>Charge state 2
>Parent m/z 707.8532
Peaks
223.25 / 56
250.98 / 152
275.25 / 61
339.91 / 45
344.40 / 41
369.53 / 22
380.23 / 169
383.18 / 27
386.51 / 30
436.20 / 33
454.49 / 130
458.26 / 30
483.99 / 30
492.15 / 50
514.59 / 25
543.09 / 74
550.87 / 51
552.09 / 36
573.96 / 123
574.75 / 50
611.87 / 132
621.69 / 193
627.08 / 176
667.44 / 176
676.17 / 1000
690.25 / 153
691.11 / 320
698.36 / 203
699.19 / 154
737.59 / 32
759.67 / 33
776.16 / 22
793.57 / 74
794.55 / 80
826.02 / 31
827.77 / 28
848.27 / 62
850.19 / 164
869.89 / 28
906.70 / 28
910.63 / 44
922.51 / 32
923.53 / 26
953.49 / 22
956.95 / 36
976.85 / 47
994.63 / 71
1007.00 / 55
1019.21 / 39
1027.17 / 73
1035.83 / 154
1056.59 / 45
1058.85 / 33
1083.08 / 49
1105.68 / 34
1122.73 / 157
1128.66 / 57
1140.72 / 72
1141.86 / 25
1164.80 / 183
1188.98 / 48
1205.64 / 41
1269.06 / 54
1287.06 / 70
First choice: LHEEINM(ox)KEQK (high, 99%)
Molecular formula: C59H99N17O21S | Precursor mass error: -0.3 ppm | Matched intensity: 21% | Bonds covered: 5 of 10 | Order taken from the database: L1-H2, N6-E9, Q10-K11
Annotation: {"y2": 275.25, "y6": 793.57, "y7": 906.70, "y8": 1035.83, "y9": 1164.80, "b3": 380.23, "b9": 1140.72, "y3-18": 386.51, "y4-18": 514.59, "y9-18^2+": 573.96, "b8-17": 994.63, "b9-18": 1122.73, "a2": 223.25, "b9 isotope": 1141.86}

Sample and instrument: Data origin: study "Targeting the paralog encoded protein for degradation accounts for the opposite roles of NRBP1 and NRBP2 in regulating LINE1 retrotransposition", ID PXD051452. Sample species: Homo sapiens. Experimental condition: strain: MCF-7; material: cells; extract: immunoprecipitate, in-gel trypsin digest. The protease here was trypsin. Expect fragment mass errors of up to 0.5 m/z.